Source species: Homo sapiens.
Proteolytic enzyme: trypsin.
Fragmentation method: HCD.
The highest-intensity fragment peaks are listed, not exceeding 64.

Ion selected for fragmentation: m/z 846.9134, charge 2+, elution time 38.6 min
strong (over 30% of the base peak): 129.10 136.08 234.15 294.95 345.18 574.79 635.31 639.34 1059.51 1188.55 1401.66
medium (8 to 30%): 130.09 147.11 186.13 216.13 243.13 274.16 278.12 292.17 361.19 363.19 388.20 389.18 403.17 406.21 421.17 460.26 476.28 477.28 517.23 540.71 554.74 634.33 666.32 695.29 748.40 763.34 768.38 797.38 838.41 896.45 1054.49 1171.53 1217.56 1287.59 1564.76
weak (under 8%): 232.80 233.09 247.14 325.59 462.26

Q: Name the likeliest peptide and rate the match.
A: KYNVEYQEYLQ[Deamidated]SK, confident, 99%

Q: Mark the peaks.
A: 129.10 y1-H2O | 234.15 y2 | 345.18 y3-H2O | 635.31 y10-H2O 2+ | 639.34 y5 | 136.08 immonium Y | 1188.55 y9 | 1401.66 y11 | 1059.51 y8 | 1054.49 b8 | 278.12 int YN | 274.16 b2-H2O | 389.18 b3-NH3 | 768.38 y6 | 216.13 y2-H2O | 476.28 y4 | 896.45 y7 | 421.17 int EYQ | 797.38 b6 | 1171.53 y9-NH3 | 363.19 y3 | 1217.56 b9 | 243.13 int LQ[Deamidated] | 130.09 y1-NH3 | 838.41 parent-NH3 2+ | 147.11 y1 | 292.17 b2 | 634.33 b5 | 388.20 b3-H2O | 403.17 int EYQ-H2O | 406.21 b3

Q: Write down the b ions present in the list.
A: b2, b3, b5, b6, b8 and b9.

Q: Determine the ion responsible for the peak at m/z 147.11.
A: The peak at m/z 147.11 is y1: the last residue (K), charge 1+.

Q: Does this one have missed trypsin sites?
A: Yes, 1; the enzyme did not cut after K1.